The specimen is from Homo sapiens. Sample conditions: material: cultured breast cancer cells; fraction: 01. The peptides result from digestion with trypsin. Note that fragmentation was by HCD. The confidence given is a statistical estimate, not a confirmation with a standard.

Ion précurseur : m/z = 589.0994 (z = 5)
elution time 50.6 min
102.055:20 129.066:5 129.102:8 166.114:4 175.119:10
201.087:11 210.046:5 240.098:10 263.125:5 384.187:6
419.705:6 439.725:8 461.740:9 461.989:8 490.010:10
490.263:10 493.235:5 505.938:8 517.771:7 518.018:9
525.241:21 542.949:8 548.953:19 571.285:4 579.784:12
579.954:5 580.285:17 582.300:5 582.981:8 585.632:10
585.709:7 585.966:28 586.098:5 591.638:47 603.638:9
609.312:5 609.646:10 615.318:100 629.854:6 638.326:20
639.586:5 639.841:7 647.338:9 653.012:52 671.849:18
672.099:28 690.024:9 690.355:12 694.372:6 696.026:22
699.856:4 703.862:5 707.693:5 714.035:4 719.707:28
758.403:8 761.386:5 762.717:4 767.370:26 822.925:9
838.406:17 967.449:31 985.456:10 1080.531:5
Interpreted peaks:
y1 +R 175.119
y2^2+ +R 166.114
y10^2+ 629.854
y11^2+ +E 694.372
y12^2+ +Q 758.403
y12^3+ 505.938
y13^2+ +E 822.925
y13^3+ 548.953
y14^3+ +Q 591.638
y15^3+ +A 615.318
y16^3+ +L 653.012
y17^3+ +E 696.026
y18^3+ +A 719.707
y19^3+ +E 762.717
b8 985.456
b8^2+ 493.235
b2-18 240.098
b4-18 525.241
b4-18^2+ 263.125
b5-18 638.326
b6-18 767.370
b6-18^2+ 384.187
b7-18 838.406
b7-18^2+ 419.705
b8-18 967.449
b9-18 1080.531
a1 102.055
int. EA 201.087
Ranked matches:
* EQERLEAELAQEQESKQRLEGERR - very high
Modified residues: none
Precursor mass error: -1.5 ppm
Explained intensity: 61%
Bonds covered: 12 of 23
Source protein: Serine/threonine-protein kinase MRCK gamma (CDC42BPG, Q6DT37)
Species: Homo sapiens
Order not shown by the fragments: E1-L5, S15-E22